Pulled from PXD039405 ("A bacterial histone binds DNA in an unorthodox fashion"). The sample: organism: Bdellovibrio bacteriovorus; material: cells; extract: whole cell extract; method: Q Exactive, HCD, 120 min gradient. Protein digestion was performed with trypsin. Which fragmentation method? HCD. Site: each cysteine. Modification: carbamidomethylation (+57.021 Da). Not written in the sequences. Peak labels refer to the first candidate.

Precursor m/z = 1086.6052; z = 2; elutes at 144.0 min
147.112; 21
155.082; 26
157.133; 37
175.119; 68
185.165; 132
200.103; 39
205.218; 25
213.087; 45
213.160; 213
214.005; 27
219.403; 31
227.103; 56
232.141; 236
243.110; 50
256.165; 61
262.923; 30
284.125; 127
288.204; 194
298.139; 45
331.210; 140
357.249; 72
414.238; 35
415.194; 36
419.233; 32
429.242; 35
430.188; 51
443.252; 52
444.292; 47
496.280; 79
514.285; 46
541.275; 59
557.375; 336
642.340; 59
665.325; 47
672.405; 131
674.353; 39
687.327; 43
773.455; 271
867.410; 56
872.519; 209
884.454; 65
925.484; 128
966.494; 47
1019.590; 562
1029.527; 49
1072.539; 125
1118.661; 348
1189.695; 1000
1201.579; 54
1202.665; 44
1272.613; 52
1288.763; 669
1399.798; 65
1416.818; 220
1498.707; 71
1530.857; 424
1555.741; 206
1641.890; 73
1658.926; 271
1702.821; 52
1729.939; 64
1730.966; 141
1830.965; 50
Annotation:
ion	m/z
y1 +R	175.12
y2 +G	232.14
y3 +V	331.21
y4 +L	444.29
y5 +L	557.38
y6 +D	672.41
y7 +T	773.46
y8 +V	872.52
y9 +F	1019.59
y10 +V	1118.66
y11 +A	1189.70
y12 +V	1288.76
y13 +Q	1416.82
y14 +N	1530.86
y15 +Q	1658.93
y16 +A	1729.94
b2 +VI	213.16
b4 +ET	443.25
b5 +A	514.29
b6 +Q	642.34
b8 +NQ	884.45
y13-NH3	1399.80
y15-NH3	1641.89
b5-H2O	496.28
b8-NH3	867.41
b9-NH3	966.49
a2	185.17
internal AQ	200.10
internal QN	243.11
internal TAQN	415.19
Best hit: VIETAQNQVAVFVTDLLVGR (very high, 99%)
Modifications: none
Formula: C97H162N26O30
Calculated monoisotopic mass: 2171.1950 Da
Precursor mass error: +0.4 ppm
Share of listed intensity explained: 74%
Backbone bonds with an ion: 17 of 19
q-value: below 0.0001
Protein match: Putative formyltransferase (Bd1681, Q6MMF2)
Organism: Bdellovibrio bacteriovorus
Precursor neutral mass: 2171.196 Da
Order taken from the database: V1-I2, E3-T4
Probably mixed in: AIAYMQSTGIADTAYFGPEAEFFIFDDIR (3+, m/z 1087.18): b3 256.17, y2 288.20, y5 665.33, y7 925.48, y13 1555.74, y14 1702.82